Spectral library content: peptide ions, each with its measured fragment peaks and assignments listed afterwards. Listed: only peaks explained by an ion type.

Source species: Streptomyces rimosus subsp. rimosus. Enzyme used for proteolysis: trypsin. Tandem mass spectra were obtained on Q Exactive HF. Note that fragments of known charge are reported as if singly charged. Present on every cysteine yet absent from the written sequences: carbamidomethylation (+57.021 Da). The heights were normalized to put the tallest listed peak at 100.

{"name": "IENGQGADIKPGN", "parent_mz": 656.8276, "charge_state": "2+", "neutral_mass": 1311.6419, "Mz": [101.072, 172.072, 215.140, 243.134, 244.093, 287.136, 300.131, 329.182, 357.178, 415.231, 528.318, 542.258, 643.342, 771.400, 956.492, 1070.517], "y": [18, 14, 55, 57, 18, 100, 11, 27, 34, 56, 28, 13, 13, 46, 13, 21], "assignment": ["immonium Q", "y2-H2O", "a2", "b2", "internal-GAD", "y3", "internal-NGQ", "a3", "b3", "y4", "y5", "b5", "y6", "y8", "y10", "y11"]}
Estimated probability: 99%

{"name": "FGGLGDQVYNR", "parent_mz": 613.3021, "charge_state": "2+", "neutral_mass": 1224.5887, "Mz": [86.097, 101.072, 120.081, 136.076, 143.118, 171.113, 175.120, 177.103, 200.140, 205.098, 228.136, 262.119, 289.162, 452.226, 551.295, 679.355, 794.383, 834.384, 851.401, 964.483, 1021.505, 1078.530], "y": [100, 11, 79, 24, 21, 32, 39, 8, 7, 24, 7, 53, 10, 25, 17, 31, 16, 5, 74, 6, 15, 23], "assignment": ["immonium L/I", "immonium Q", "immonium F", "immonium Y", "internal-GL-CO", "internal-GL", "y1", "a2", "internal-QV-CO", "b2", "internal-QV", "b3", "y2", "y3", "y4", "y5", "y6", "y7-NH3", "y7", "y8", "y9", "y10"]}
Estimated probability: 99%